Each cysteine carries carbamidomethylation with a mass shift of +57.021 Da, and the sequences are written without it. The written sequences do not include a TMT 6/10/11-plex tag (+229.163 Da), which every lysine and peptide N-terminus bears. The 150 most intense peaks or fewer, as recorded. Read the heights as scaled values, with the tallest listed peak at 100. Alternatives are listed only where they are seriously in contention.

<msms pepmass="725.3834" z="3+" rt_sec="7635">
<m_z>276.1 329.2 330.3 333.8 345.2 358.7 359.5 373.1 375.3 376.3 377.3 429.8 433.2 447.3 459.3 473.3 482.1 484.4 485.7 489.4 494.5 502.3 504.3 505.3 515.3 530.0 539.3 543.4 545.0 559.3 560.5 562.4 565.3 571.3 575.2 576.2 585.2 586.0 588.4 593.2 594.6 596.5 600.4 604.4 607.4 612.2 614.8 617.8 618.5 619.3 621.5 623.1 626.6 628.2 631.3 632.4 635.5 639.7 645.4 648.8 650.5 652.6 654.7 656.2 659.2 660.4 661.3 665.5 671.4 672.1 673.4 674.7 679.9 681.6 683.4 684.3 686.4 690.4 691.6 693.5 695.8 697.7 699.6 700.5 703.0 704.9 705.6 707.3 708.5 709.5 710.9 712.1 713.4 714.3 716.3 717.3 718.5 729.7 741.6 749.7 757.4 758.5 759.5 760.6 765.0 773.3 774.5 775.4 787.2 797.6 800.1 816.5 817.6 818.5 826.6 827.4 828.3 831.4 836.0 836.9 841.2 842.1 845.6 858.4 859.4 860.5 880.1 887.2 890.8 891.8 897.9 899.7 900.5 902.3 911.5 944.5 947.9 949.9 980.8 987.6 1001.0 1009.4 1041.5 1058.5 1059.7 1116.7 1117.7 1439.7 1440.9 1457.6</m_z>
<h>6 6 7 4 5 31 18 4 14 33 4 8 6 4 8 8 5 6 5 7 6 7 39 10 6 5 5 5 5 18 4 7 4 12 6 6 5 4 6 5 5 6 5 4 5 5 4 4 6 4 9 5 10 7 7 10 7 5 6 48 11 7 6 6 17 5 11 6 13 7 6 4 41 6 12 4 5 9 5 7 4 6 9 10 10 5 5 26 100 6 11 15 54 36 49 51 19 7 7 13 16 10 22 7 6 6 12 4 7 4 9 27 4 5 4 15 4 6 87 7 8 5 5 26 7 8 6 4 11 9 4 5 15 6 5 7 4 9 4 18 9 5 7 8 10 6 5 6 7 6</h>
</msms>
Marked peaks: 276.1 = y(2) +TR | 375.3 = y(3) +V | 504.3 = y(4) +E | 717.3 = y(6) +NV | 816.5 = y(7) +V | 944.5 = y(8) +Q | 1058.5 = y(9) +N | 659.2 = y(11)++ +EE | 708.5 = y(12)++ +V | 329.2 = b(1) +V | 571.3 = b(3) +LE | 759.5 = b(5) +GM | 858.4 = b(6) +V | 987.6 = b(7) +E | 1116.7 = b(8) +E | 679.9 = b(10)++ +NQ | 836.0 = b(13)++ +VNV | 900.5 = b(14)++ +E | 949.9 = b(15)++ +V | 1001.0 = b(16)++ +T | 543.4 = a(3) | 699.6 = y(12)-H2O++ or y(6)-H2O | 505.3 = y(4) isotope | 718.5 = y(6) isotope | 760.6 = b(5) isotope | 817.6 = y(7) isotope | 859.4 = b(6) isotope | 1117.7 = b(8) isotope
Sequences that fit:
1. VLEGMVEENQVNVEVTR | 0.99
Molecular formula: C89[13C]4H157N24[15N]O32S
Calculated mass: 2173.1252 Da
Mass error: +1.5 ppm
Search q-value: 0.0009
From protein: Desmoglein-2 (DSG2, Q14126)
Position in protein: 276-292
Species: Homo sapiens

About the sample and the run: Source organism: Homo sapiens. Digested with trypsin. Fragmentation by CID; spectra measured on Orbitrap Fusion. Expect fragment mass errors of up to 0.5 m/z.